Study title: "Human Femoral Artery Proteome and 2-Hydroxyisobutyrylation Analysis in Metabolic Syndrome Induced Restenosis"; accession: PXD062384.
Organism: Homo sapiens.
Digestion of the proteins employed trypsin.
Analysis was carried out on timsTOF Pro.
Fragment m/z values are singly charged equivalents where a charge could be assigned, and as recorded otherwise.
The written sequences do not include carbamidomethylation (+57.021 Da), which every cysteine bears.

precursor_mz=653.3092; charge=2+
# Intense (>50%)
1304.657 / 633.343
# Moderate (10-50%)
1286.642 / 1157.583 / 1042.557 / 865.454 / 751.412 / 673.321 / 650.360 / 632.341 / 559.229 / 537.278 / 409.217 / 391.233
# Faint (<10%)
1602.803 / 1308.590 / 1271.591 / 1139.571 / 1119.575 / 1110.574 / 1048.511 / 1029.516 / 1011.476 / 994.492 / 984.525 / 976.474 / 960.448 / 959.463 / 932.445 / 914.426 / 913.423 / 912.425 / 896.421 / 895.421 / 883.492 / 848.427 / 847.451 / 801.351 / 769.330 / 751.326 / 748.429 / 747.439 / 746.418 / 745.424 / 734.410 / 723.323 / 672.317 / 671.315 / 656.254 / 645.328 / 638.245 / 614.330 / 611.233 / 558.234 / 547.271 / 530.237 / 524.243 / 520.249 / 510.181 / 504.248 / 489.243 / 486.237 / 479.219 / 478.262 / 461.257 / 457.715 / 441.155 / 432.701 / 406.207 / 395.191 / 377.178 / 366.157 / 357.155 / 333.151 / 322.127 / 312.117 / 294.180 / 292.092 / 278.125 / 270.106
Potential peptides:
1. [Glu->pyro-Glu]-EEAENTLQSFR - 75%
Neutral mass: 1304.604 Da
What each peak is: 312.117 b(3) | 409.217 y(3) | 441.155 b(4) | 489.243 y(8)-NH3 2+ | 520.249 y(4)-NH3 | 537.278 y(4) | 632.341 y(5)-H2O | 633.343 y(5)-NH3 | 638.245 b(6)-H2O | 650.360 y(5) | 656.254 b(6) | 751.326 b(7)-H2O | 751.412 y(6) | 769.330 b(7) | 847.451 y(7)-H2O | 848.427 y(7)-NH3 | 865.454 y(7) | 976.474 y(8)-H2O | 994.492 y(8) | 1048.511 y(9)-NH3